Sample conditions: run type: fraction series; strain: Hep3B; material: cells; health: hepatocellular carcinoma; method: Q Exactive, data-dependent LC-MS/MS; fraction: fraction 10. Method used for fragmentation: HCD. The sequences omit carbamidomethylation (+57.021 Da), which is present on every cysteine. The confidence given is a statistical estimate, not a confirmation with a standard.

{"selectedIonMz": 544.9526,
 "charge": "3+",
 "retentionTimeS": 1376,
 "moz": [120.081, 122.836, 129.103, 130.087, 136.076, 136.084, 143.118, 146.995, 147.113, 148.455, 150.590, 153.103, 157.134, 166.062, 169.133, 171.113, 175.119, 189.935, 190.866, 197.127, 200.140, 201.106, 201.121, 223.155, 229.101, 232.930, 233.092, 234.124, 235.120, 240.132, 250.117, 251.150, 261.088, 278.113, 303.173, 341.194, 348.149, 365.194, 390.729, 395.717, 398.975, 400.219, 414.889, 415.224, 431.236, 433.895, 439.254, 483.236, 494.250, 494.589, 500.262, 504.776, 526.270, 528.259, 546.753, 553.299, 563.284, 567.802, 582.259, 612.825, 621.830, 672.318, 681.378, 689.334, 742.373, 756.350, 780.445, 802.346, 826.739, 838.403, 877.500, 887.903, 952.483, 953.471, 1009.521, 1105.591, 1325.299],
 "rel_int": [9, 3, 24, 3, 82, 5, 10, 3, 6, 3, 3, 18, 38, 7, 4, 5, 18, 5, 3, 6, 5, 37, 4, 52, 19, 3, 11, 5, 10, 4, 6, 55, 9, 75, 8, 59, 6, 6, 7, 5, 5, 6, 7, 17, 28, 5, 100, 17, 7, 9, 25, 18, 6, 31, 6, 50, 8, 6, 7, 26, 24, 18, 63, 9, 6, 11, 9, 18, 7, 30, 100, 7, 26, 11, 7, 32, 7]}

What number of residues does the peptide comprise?
13 residues long.

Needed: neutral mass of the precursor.
1631.836 Da, from (m/z − 1.00728) × 3.

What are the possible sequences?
{"YNIHPMPVHLQQR": "99%"}

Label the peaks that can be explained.
ion	m/z
immonium Y	136.076
int. PV-CO	169.133
y1	175.119
int. PV	197.127
int. PM-CO	201.106
int. IH-CO	223.155
int. PM	229.101
int. HP	235.120
a2	250.117
int. IH	251.150
b2-NH3	261.088
b2	278.113
y5++	341.194
int. NIH	365.194
y6++	390.729
y10+++	414.889
y3	431.236
y7++	439.254
a4	500.262
y8++	504.776
b4	528.259
y9++	553.299
y10++	621.830
y5	681.378
b6	756.350
y6	780.445
y7	877.500
y9	1105.591